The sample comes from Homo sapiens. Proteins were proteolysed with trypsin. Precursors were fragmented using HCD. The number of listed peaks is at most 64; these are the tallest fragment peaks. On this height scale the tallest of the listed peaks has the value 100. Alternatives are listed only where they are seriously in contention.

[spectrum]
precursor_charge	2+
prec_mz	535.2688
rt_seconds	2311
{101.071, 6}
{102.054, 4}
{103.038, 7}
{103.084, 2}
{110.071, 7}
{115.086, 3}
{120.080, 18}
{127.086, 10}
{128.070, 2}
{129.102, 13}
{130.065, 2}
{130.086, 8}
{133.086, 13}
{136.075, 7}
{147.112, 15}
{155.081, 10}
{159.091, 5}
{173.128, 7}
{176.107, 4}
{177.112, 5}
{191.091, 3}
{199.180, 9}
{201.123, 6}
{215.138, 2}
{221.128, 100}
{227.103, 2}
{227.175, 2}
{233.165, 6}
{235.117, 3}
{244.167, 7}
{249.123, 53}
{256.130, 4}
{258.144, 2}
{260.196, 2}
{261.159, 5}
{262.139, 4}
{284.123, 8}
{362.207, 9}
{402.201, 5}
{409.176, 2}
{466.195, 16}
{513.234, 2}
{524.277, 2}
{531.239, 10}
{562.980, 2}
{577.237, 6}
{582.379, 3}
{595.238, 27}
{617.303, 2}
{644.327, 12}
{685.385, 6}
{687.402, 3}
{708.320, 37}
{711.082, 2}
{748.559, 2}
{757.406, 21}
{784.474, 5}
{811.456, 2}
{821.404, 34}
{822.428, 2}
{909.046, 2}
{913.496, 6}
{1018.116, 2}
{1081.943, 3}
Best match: TFLIEGM[Oxidation]DK
Match confidence: 90%
Elemental formula: C47H76N10O16S; Explained intensity: 70%; Backbone bonds with an ion: 7 of 8; Source protein: UDP-glucose:glycoprotein glucosyltransferase 2 (UGGT2, Q9NYU1); Protein's organism: Homo sapiens; Precursor neutral mass: 1068.523 Da; Order taken from the database: T1-F2
Assigned peaks:
- a2, 221.128
- b2, 249.123
- y6, 708.320
- y7, 821.404
- y5, 595.238
- y7-CH4SO, 757.406
- immonium F, 120.080
- y4, 466.195
- y1, 147.112
- y1-H2O, 129.102
- y6-CH4SO, 644.327
- y5-CH4SO, 531.239
- b3, 362.207
- int. LI-CO, 199.180
- y1-NH3, 130.086
- int. FL-CO, 233.165
- y7-H2O 2+, 402.201
- int. FL, 261.159
- y2, 262.139
- immonium E, 102.054
- y3, 409.176
- int. LI, 227.175